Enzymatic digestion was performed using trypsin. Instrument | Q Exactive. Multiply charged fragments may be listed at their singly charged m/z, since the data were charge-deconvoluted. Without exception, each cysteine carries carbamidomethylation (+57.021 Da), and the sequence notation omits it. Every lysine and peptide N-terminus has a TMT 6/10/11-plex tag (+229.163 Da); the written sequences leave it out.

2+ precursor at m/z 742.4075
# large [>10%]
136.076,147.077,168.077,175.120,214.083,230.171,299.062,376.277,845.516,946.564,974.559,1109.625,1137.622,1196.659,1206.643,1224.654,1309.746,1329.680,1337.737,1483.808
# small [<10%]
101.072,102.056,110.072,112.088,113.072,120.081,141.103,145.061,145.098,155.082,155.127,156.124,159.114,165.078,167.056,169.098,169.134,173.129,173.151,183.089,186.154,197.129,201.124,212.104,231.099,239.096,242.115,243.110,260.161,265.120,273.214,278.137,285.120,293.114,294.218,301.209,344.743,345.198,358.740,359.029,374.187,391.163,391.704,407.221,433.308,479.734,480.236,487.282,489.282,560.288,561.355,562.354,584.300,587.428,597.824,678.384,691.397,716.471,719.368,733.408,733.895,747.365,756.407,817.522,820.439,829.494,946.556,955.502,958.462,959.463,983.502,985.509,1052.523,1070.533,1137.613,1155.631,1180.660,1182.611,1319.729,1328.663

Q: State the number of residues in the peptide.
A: Residues: 8.

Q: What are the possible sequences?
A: KEEEYSIQ
ID confidence: 0.99

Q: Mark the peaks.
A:
- y1, 147.077
- y2, 260.161
- b1, 587.428
- b2, 716.471
- b3, 845.516
- b4, 974.559
- b5, 1137.622
- b6, 1224.654
- b7, 1337.737
- b6-H2O, 1206.643
- b7-H2O, 1319.729
- a3, 817.522
- a4, 946.564
- a5, 1109.625
- a6, 1196.659
- a7, 1309.746
- precursor-H2O++, 733.408
- precursor-NH3++, 733.895
- precursor, 1483.808
- internal-SI-CO, 173.129
- internal-SI, 201.124
- internal-EY-CO, 265.120
- internal-EY, 293.114
- imm. Q, 101.072
- imm. E, 102.056
- imm. Y, 136.076
- whole tag, 230.171

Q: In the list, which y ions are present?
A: y1 and y2.